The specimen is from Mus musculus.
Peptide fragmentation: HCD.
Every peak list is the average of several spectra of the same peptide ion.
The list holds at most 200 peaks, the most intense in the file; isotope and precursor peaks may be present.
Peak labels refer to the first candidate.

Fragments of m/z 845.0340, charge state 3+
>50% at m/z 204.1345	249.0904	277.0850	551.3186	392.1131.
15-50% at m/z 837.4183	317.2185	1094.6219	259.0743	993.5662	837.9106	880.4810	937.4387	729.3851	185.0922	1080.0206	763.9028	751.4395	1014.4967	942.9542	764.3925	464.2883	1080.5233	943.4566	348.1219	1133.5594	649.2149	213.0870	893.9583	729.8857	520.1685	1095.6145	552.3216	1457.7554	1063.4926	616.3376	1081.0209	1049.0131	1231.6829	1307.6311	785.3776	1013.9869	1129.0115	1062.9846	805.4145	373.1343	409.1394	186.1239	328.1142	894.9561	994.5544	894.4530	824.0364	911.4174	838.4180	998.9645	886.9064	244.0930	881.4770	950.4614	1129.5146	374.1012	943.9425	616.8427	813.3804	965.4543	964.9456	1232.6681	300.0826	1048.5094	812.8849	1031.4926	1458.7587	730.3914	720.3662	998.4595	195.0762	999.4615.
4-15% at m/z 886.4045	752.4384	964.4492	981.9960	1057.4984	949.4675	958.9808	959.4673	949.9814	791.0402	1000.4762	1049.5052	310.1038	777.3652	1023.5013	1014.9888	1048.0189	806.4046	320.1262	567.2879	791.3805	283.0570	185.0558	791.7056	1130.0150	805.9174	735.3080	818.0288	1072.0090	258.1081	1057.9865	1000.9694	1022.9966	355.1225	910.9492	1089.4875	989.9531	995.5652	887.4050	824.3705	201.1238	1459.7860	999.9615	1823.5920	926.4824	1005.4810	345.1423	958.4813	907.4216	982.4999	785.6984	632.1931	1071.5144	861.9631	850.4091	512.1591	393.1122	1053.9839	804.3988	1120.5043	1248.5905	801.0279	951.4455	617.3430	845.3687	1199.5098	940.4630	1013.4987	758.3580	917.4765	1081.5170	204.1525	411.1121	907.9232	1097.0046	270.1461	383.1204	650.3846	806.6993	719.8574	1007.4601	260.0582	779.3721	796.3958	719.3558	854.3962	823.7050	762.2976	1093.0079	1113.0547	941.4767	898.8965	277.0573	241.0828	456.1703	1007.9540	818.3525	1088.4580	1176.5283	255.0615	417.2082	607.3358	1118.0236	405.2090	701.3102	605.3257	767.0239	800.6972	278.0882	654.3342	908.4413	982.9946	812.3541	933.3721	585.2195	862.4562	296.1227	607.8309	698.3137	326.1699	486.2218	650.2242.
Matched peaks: y2 +GK (204.1345) | y3 +L (317.2185) | y4 +F (464.2883) | y5 +S (551.3186) | y6 +V (650.3846) | y7 +T (751.4395) | y8 +E (880.4810) | y9 +L (993.5662) | y10 +T (1094.6219) | y11 +H (1231.6829) | y11++ (616.3376) | y13 +PE (1457.7554) | y13++ (729.3851) | y14++ +S(+79.97) (812.8849) | y15++ +M(+15.99) (886.4045) | y16++ +L (942.9542) | y17++ +E (1007.4601) | y18++ +Q (1071.5144) | y19++ +D (1129.0115) | b2 +M(+15.99)E (277.0850) | b3 +D (392.1131) | b4 +Q (520.1685) | b5 +E (649.2149) | b6 +L (762.2976) | y2-H2O (186.1239) | y11-H2O++ (607.3358) | y14-H3PO4++ (763.9028) | y15-H3PO4++ (837.4183) | y15-CH4SO++ (854.3962) | y16-H3PO4++ (893.9583) | y16-CH4SO++ (910.9492) | y17-H3PO4++ (958.4813) | y17-H2O++ (998.4595) | y18-NH3++ (1062.9846) | y19-H3PO4++ (1080.0206) | y19-CH4SO++ (1097.0046) | y19-NH3++ (1120.5043) | b2-CH4SO (213.0870) | b2-H2O (259.0743) | b3-CH4SO (328.1142) | b3-H2O (374.1012) | b4-CH4SO (456.1703) | b5-CH4SO (585.2195) | b5-NH3 (632.1931) | a2 (249.0904) | precursor-CH4SO+++ (823.7050) | int(TV) (201.1238) | int(DQ) (244.0930) | int(QE) (258.1081) | int(EDQ-H2O) (355.1225) | int(EDQ) (373.1343) | int(SFLG) (405.2090) | int(DQEL) (486.2218) | b2 M+1 (278.0882) | b3 M+1 (393.1122) | y5 M+1 (552.3216) | y11-H2O++ M+1 (607.8309) | y11++ M+1 (616.8427) | y11++ M+2 (617.3430) | b5 M+1 (650.2242) | y13++ M+1 (729.8857) | y13++ M+2 (730.3914) | y7 M+1 (752.4384) | y14-H3PO4++ M+1 (764.3925) | y14++ M+1 (813.3804) | y15-H3PO4++ M+1 (837.9106) | y15-H3PO4++ M+2 (838.4180) | y8 M+1 (881.4770) | y15++ M+1 (886.9064) | y15++ M+2 (887.4050) | y16-H3PO4++ M+1 (894.4530) | y16-H3PO4++ M+2 (894.9561) | y16++ M+1 (943.4566) | y16++ M+2 (943.9425) | y17-H3PO4++ M+1 (958.9808) | y17-H3PO4++ M+2 (959.4673) | y9 M+1 (994.5544) | y9 M+2 (995.5652) | y17-H2O++ M+1 (998.9645) | y17-H2O++ M+2 (999.4615) | y17-H2O++ M+3 (999.9615) | y17++ M+1 (1007.9540) | y18-NH3++ M+1 (1063.4926) | y18++ M+1 (1072.0090) | y19-H3PO4++ M+1 (1080.5233) | y19-H3PO4++ M+2 (1081.0209) | y19-H3PO4++ M+3 (1081.5170) | y10 M+1 (1095.6145) | y19++ M+1 (1129.5146) | y19++ M+2 (1130.0150) | y11 M+1 (1232.6681) | y13 M+1 (1458.7587) | y13 M+2 (1459.7860)
Best match: M(+15.99)EDQELM(+15.99)S(+79.97)PEHTLETVSFLGK - 0.99
Modifications: oxidation on M1, oxidation on M7 and phosphorylation on S8; Calculated mass: 2532.0801 Da; Bonds covered: 17 of 20; From protein: Nestin (Nes, Q6P5H2); Residues: 616-636; Stretches of unproven order: M1-E2, P9-E10, G20-K21